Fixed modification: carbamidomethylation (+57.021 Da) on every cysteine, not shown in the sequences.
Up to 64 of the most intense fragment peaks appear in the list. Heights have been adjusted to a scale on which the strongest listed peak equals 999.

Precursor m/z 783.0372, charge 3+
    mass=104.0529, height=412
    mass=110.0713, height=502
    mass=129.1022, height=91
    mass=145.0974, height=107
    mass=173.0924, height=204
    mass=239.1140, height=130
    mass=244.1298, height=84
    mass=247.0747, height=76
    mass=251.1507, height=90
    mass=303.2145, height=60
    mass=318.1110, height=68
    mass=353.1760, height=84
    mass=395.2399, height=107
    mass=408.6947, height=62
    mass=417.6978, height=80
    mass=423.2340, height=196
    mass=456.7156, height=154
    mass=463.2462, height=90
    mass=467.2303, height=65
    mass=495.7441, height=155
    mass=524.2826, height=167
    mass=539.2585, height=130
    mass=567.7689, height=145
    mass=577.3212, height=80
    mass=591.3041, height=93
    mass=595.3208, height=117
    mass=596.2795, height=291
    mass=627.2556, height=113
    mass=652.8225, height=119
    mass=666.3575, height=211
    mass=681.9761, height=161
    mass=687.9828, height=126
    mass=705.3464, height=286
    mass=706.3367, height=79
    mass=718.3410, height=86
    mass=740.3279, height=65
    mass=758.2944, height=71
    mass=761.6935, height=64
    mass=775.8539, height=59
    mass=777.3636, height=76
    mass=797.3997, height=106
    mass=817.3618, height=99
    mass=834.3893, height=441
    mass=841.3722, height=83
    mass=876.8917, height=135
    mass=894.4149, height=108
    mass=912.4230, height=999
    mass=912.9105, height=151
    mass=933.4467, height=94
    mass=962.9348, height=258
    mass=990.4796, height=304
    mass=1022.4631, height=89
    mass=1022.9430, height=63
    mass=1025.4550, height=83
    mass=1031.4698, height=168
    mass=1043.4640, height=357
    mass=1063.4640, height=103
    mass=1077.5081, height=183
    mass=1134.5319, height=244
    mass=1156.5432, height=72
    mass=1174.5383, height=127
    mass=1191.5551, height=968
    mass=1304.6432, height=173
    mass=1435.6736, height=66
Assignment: TAIHTAAMDMLGGSGVENQCRK (firm)
Mods: only the fixed ones; Monoisotopic mass: 2346.0879 Da; Stretches of unproven order: T1-A2, R21-K22
Matched peaks:
  104.0529 M immonium
  110.0713 H immonium
  129.1022 y1-H2O
  145.0974 a2
  173.0924 b2
  239.1140 int HT
  244.1298 int TAA
  247.0747 int MD
  251.1507 int IH
  303.2145 y2
  318.1110 int AMD
  353.1760 y5++
  395.2399 a4
  408.6947 y6-H2O++
  417.6978 y6++
  423.2340 b4
  456.7156 b9++
  463.2462 y3
  467.2303 y7++
  495.7441 y8++
  524.2826 b5
  539.2585 y9++
  567.7689 y10++
  591.3041 y4
  595.3208 b6
  596.2795 y11++
  652.8225 y12++
  666.3575 b7
  687.9828 y19+++
  705.3464 y5
  718.3410 y13++
  775.8539 y14++
  777.3636 precursor-NH3+++
  797.3997 b8
  817.3618 y6-NH3
  834.3893 y6
  841.3722 y15++
  876.8917 y16++
  894.4149 b9-H2O
  912.4230 b9
  933.4467 y7
  962.9348 y18++
  990.4796 y8
  1022.4631 y19-H2O++
  1022.9430 b20++
  1025.4550 b10-H2O
  1031.4698 y19++
  1043.4640 b10
  1077.5081 y9
  1134.5319 y10
  1156.5432 b11
  1174.5383 y11-NH3
  1191.5551 y11
  1304.6432 y12
  1435.6736 y13

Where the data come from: organism=Mus musculus. Recorded for this sample: strain: PWK/PhJ; material: heart. The proteins underwent trypsin digestion. Acquisition: HCD on Orbitrap Exploris 480.